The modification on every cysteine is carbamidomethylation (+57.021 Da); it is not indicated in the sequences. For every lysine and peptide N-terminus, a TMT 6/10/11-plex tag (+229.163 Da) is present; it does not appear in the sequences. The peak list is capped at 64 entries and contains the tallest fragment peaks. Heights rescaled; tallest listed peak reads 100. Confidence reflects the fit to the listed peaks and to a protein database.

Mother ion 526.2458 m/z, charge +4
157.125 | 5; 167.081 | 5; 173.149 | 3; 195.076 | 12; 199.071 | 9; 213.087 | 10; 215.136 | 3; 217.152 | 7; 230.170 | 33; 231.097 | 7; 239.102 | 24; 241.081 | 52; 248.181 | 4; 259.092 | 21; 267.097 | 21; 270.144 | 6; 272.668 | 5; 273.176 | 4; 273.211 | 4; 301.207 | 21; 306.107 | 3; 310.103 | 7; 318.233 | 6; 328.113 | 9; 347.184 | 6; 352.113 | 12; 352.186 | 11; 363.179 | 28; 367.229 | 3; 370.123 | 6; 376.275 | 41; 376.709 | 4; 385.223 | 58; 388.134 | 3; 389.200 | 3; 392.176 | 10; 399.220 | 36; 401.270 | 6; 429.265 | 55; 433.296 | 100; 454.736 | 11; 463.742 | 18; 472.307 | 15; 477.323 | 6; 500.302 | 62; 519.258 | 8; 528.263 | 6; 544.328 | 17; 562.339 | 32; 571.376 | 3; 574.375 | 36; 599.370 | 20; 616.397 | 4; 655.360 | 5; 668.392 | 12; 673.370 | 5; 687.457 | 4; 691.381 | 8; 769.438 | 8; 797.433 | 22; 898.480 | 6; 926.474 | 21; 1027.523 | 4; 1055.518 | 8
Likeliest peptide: AQAVS(ph)EEEEEEEGK, very high, 99%
Elemental formula: C78[13C]8H139N18[15N]2O38P; Calculated monoisotopic mass: 2100.9506 Da; Share of listed intensity explained: 59%; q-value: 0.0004; From protein: ATP-dependent RNA helicase DDX24 (DDX24, Q9GZR7); Protein's organism: Homo sapiens; Neutral mass: 2100.954 Da
Matched peaks:
157.125 | 5 ?; 167.081 | 5 ?; 173.149 | 3 ?; 195.076 | 12 ?; 199.071 | 9 ?; 213.087 | 10 ?; 215.136 | 3 ?; 217.152 | 7 y(2)^2; 230.170 | 33 tag ion; 231.097 | 7 int EE-CO; 239.102 | 24 ?; 241.081 | 52 int EE-H2O; 248.181 | 4 ?; 259.092 | 21 int EE; 267.097 | 21 ?; 270.144 | 6 ?; 272.668 | 5 y(3)-H2O^2; 273.176 | 4 ?; 273.211 | 4 a(1); 301.207 | 21 b(1); 306.107 | 3 ?; 310.103 | 7 ?; 318.233 | 6 ?; 328.113 | 9 ?; 347.184 | 6 ?; 352.113 | 12 ?; 352.186 | 11 ?; 363.179 | 28 ?; 367.229 | 3 ?; 370.123 | 6 int EEE-H2O; 376.275 | 41 y(1); 376.709 | 4 ?; 385.223 | 58 ?; 388.134 | 3 int EEE; 389.200 | 3 ?; 392.176 | 10 ?; 399.220 | 36 ?; 401.270 | 6 a(2); 429.265 | 55 b(2); 433.296 | 100 y(2); 454.736 | 11 ?; 463.742 | 18 ?; 472.307 | 15 a(3); 477.323 | 6 ?; 500.302 | 62 b(3); 519.258 | 8 ?; 528.263 | 6 ?; 544.328 | 17 y(3)-H2O; 562.339 | 32 y(3); 571.376 | 3 a(4); 574.375 | 36 ?; 599.370 | 20 b(4); 616.397 | 4 ?; 655.360 | 5 ?; 668.392 | 12 b(5)-H3PO4; 673.370 | 5 y(4)-H2O; 687.457 | 4 ?; 691.381 | 8 y(4); 769.438 | 8 ?; 797.433 | 22 b(6)-H3PO4; 898.480 | 6 ?; 926.474 | 21 b(7)-H3PO4; 1027.523 | 4 ?; 1055.518 | 8 b(8)-H3PO4

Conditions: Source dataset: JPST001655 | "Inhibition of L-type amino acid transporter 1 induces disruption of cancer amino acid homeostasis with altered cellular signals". This sample is of Homo sapiens origin. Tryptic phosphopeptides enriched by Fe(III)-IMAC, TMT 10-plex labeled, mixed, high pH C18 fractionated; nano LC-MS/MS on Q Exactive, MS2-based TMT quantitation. Sample details: material: biliary tract cancer cells; strain: KKU-100; time: 15 min; extract: Fe(III)-IMAC phosphopeptide enrichment. Digestion: trypsin. MS/MS acquired on Q Exactive.